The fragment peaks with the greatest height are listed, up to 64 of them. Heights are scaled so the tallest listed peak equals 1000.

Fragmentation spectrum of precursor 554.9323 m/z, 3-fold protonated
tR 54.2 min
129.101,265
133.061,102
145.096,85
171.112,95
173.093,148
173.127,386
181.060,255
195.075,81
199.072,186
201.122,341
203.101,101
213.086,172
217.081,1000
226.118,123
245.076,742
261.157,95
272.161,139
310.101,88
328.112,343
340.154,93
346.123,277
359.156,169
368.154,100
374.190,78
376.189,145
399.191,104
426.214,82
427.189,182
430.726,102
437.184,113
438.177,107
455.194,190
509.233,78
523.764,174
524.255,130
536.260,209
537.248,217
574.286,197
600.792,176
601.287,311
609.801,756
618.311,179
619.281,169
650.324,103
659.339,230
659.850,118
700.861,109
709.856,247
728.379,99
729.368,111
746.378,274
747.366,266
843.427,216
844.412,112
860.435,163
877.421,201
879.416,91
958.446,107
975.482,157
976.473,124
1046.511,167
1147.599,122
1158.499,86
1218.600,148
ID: DETVATADIKNEDKN (confident, 99%)
Chemical formula: C67H111N19O30
Matched intensity: 59%
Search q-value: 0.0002
Neutral mass: 1661.775 Da
Peak assignments:
133.061	y1
145.096	AT-CO internal
171.112	VA internal
173.093	AT internal
217.081	a2
245.076	b2
261.157	y2
272.161	TVA internal
328.112	b3-H2O
346.123	b3
359.156	y3-NH3
374.190	y6++
376.189	y3
427.189	b4-H2O
430.726	y7++
523.764	y9++
574.286	y10++
600.792	y11-H2O++
601.287	y11-NH3++
609.801	y11++
650.324	y12-H2O++
659.339	y12++
700.861	y13-H2O++
709.856	y13++
747.366	y6
843.427	y7-NH3
860.435	y7
958.446	y8-NH3
975.482	y8
1046.511	y9
1218.600	y11

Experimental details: Yeast (Saccharomyces cerevisiae) strains expressing HA-tagged Tom40 or a Tom40-18 variant were compared with a pdr5-deletion strain carrying the empty p426-ADH vector, four replicates each. The design likely probes proteins associated with the mitochondrial outer membrane translocase Tom40. Recorded for this sample: organism: Saccharomyces cerevisiae. For digestion, trypsin was used. Fragmentation was done with HCD.